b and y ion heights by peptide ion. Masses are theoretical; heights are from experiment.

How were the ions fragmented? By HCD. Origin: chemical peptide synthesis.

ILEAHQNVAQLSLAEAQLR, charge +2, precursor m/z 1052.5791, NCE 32
[175.1190,207] y1+
[227.1754,219] b2+
[288.2030,85] y2+
[356.2180,158] b3+
[416.2616,85] y3+
[427.2551,85] b4+
[487.2987,341] y4+
[564.3140,451] b5+
[616.3413,171] y5+
[652.8515,12] b12++
[687.3784,256] y6+
[692.3726,414] b6+
[800.4625,158] y7+
[806.4155,329] b7+
[839.4552,463] y15++
[874.9738,158] y16++
[887.4945,548] y8+
[905.4839,378] b8+
[939.4951,110] y17++
[976.5211,195] b9+
[996.0370,61] y18++
[1000.5786,378] y9+
[1104.5796,171] b10+
[1128.6372,390] y10+
[1199.6743,999] y11+
[1217.6637,97] b11+
[1298.7427,268] y12+
[1304.6957,24] b12+
[1412.7856,695] y13+
[1488.8169,37] b14+
[1540.8442,500] y14+
[1617.8595,37] b15+
[1677.9031,97] y15+
[1748.9402,12] y16+

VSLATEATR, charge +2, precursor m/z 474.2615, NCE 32
[175.1190,120] y1+
[187.1077,270] b2+
[276.1666,50] y2+
[289.1506,30] y5++
[300.1918,50] b3+
[347.2037,160] y3+
[371.2289,30] b4+
[381.2112,20] y7++
[476.2463,190] y4+
[577.2940,769] y5+
[648.3311,999] y6+
[761.4152,559] y7+
[848.4472,519] y8+

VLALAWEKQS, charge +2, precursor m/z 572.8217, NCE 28
[106.0499,60] y1+
[213.1598,999] b2+
[234.1084,110] y2+
[284.1969,809] b3+
[362.2034,210] y3+
[374.6848,20] y6++
[397.2809,120] b4+
[431.2269,20] y7++
[466.7455,30] y8++
[468.3181,90] b5+
[491.2460,110] y4+
[520.3004,20] b9++
[523.2875,10] y9++
[654.3973,30] b6+
[677.3253,210] y5+
[748.3624,250] y6+
[783.4399,30] b7+
[861.4465,120] y7+
[911.5349,20] b8+
[932.4836,330] y8+
[1039.5935,20] b9+
[1045.5676,40] y9+

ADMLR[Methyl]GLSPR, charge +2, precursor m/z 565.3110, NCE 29
[175.1190,40] y1+
[272.1717,20] y2+
[318.1118,40] b3+
[359.2037,30] y3+
[472.2878,999] y4+
[529.3093,110] y5+
[601.3126,20] b5+
[771.4182,30] b7+
[858.4502,110] b8+

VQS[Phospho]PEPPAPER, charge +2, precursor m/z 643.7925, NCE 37
[175.1190,80] y1+
[228.1343,110] b2+
[285.1557,40] y5++
[304.1616,10] y2+
[333.6821,390] y6++
[395.1326,50] b3+
[401.2143,120] y3+
[472.2514,40] y4+
[569.3042,220] y5+
[666.3569,999] y6+
[795.3995,50] y7+
[892.4523,280] y8+

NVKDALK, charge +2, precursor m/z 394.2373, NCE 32
[147.1128,529] y1+
[214.1186,130] b2+
[260.1969,90] y2+
[287.6816,40] y5++
[331.2340,240] y3+
[337.2158,130] y6++
[342.2136,340] b3+
[446.2609,380] y4+
[457.2405,120] b4+
[528.2776,200] b5+
[574.3559,999] y5+
[641.3617,50] b6+
[673.4243,210] y6+

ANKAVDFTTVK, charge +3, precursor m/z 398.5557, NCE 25
[147.1128,410] y1+
[174.1181,20] y3++
[186.0873,110] b2+
[193.1133,10] b4++
[224.6419,80] y4++
[242.6475,20] b5++
[246.1812,260] y2+
[298.1761,140] y5++
[300.1610,140] b6++
[314.1823,220] b3+
[347.2289,589] y3+
[355.6896,30] y6++
[373.6952,10] b7++
[385.2194,430] b4+
[424.2191,30] b8++
[448.2766,999] y4+
[484.2878,170] b5+
[504.7899,270] y9++
[561.8113,340] y10++
[595.3450,470] y5+
[599.3148,370] b6+
[710.3719,390] y6+
[746.3832,50] b7+
[809.4404,110] y7+
[880.4775,170] y8+

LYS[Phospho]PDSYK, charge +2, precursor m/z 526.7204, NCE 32
[147.1128,320] y1+
[277.1547,250] b2+
[305.1476,60] y5++
[310.1761,120] y2+
[397.2082,410] y3+
[444.1530,110] b3+
[512.2351,140] y4+
[609.2878,999] y5+
[776.2863,370] y6+
[939.3495,180] y7+